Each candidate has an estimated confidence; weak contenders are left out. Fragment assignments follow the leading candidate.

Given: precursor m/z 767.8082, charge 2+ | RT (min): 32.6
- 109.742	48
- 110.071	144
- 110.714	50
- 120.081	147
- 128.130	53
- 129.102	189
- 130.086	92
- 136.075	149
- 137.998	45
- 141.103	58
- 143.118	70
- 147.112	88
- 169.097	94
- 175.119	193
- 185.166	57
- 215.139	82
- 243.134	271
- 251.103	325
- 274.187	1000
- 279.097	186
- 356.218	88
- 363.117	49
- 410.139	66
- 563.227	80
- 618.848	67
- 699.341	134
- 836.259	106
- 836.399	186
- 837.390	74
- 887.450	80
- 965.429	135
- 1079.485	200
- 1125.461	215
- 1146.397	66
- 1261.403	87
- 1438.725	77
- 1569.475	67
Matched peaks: 175.119 [y1], 274.187 [y2], 699.341 [y5], 836.399 [y6], 965.429 [y7], 1125.461 [y8], 279.097 [b2], 410.139 [b3], 836.259 [b6], 1146.397 [b8], 1261.403 [b9], 251.103 [a2], 110.071 [Imm-H], 120.081 [Imm-F], 136.075 [Imm-Y]
First choice: DYMC(cam)EHYFDVR
Probability correct: 0.99
Runners-up: none found
Precursor error: +0.1 ppm; Explained intensity: 61%; Backbone bonds with an ion: 8 of 10; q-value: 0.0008; Taxon: Pseudoramibacter alactolyticus; Neutral mass: 1533.602 Da; Stretches of unproven order: D1-Y2, Y7-F8

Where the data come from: The study covers Anaerostipes caccae and Pseudoramibacter alactolyticus. Proteomics of the chain-elongating bacteria Pseudoramibacter alactolyticus and Anaerostipes caccae grown on lactate with added acetate. For P. alactolyticus, the effect of leaving out acetate on the soluble proteome was also tested by comparing cultures grown on lactate with and without acetate. Experimental condition: material: cells; time: mid-exponential phase. For digestion, trypsin was used. Note that the data were acquired on Q Exactive with HCD fragmentation.